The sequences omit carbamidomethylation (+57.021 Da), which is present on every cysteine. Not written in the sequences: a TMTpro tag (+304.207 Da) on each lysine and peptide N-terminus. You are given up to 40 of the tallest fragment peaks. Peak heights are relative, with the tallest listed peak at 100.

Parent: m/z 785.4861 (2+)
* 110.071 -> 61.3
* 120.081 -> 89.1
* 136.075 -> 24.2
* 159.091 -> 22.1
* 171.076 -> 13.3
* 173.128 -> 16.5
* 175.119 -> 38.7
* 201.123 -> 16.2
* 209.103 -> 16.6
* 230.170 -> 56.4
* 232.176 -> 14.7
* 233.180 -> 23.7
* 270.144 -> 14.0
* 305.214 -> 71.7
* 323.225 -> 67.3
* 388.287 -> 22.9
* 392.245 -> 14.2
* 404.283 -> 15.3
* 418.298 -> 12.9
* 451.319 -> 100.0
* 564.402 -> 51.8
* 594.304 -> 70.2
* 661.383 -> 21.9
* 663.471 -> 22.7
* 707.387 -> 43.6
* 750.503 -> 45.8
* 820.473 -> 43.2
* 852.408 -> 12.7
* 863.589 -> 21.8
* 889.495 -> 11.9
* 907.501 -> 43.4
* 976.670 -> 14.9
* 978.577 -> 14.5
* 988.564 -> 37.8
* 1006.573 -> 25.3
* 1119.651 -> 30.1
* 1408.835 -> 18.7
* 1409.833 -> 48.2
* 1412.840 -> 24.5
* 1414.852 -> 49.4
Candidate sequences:
- SSDILSVLK (99%)
Elemental formula: C58[13C]14H126N12[15N]4O21
Monoisotopic mass: 1568.9635 Da
Precursor mass error: -3.7 ppm
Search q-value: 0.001
From protein: Ras GTPase-activating-like protein IQGAP2 (IQGAP2, Q13576)
Organism: Homo sapiens
Measured neutral mass: 1568.958 Da
Residues whose order the peaks leave open: S2-D3
Assigned peaks:
451.32  y(1)
564.40  y(2)
663.47  y(3)
750.50  y(4)
863.59  y(5)
976.67  y(6)
392.25  b(1)
594.30  b(3)
707.39  b(4)
820.47  b(5)
907.50  b(6)
1006.57  b(7)
1119.65  b(8)
889.50  b(6)-H2O
988.56  b(7)-H2O
978.58  a(7)
173.13  internal LS-CO
201.12  internal LS
305.21  cleaved tag

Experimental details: Sample origin: Homo sapiens. Enzyme used for proteolysis: trypsin. Note that the data were acquired on Orbitrap Exploris 480 with HCD fragmentation.